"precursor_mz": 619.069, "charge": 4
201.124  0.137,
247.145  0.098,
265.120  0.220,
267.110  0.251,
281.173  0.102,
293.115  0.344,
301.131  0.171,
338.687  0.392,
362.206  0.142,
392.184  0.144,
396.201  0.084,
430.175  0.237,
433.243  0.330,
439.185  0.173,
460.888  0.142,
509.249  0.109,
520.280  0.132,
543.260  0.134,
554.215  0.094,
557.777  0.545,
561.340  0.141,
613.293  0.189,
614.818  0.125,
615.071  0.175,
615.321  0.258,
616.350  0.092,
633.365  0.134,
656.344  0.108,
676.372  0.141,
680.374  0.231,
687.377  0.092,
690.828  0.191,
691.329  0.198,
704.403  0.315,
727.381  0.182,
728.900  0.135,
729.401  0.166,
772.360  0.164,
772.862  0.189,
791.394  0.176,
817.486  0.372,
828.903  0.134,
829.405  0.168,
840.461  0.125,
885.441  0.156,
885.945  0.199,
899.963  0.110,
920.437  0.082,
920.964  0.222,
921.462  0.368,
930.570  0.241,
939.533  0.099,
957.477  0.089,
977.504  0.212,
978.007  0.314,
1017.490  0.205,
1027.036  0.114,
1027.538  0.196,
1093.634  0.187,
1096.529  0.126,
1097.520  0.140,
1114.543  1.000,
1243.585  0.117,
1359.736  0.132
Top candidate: KYEVLALLYHEPPEDDKASQK
Match probability: 0.99
Mods: none; Molecular formula: C112H173N27O36; Monoisotopic mass: 2472.2537 Da; Matched intensity: 92%; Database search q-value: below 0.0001; Protein's organism: Sus scrofa
Peak assignments:
* 265.120 = internal YE-CO
* 267.110 = internal HE
* 281.173 = y5(2+)
* 293.115 = internal YE
* 301.131 = internal YH
* 338.687 = y6(2+)
* 362.206 = y3
* 392.184 = internal YEV
* 396.201 = y7(2+)
* 430.175 = internal YHE
* 433.243 = y4
* 439.185 = internal PPED
* 460.888 = y12(3+)
* 509.249 = y9(2+)
* 520.280 = b4
* 543.260 = internal LYHE
* 554.215 = internal PPEDD
* 557.777 = y10(2+)
* 561.340 = y5
* 613.293 = y11-H2O(2+)
* 614.818 = parent-NH3(4+)
* 615.071 = parent-NH3(4+) 13C
* 615.321 = parent-NH3(4+) 13C2
* 633.365 = b5
* 676.372 = y6
* 680.374 = b11(2+)
* 687.377 = b6-NH3
* 690.828 = y12(2+)
* 691.329 = y12(2+) 13C
* 704.403 = b6
* 728.900 = b12(2+)
* 729.401 = b12(2+) 13C
* 772.360 = y13(2+)
* 772.862 = y13(2+) 13C
* 791.394 = y7
* 817.486 = b7
* 828.903 = y14(2+)
* 829.405 = y14(2+) 13C
* 885.441 = y15(2+)
* 885.945 = y15(2+) 13C
* 920.437 = y8
* 920.964 = y16(2+)
* 921.462 = y16(2+) 13C
* 930.570 = b8
* 977.504 = y17(2+)
* 978.007 = y17(2+) 13C
* 1017.490 = y9
* 1027.036 = y18(2+)
* 1027.538 = y18(2+) 13C
* 1093.634 = b9
* 1096.529 = y10-H2O
* 1097.520 = y10-NH3
* 1114.543 = y10
* 1243.585 = y11
* 1359.736 = b11

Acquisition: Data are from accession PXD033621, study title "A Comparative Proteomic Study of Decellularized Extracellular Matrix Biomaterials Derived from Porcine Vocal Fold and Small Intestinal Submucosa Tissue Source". Sample source (organism): Sus scrofa. Sample details: material: vocal fold; treatment: decellularized. Enzyme: trypsin. Mass spectrometer: Orbitrap Fusion.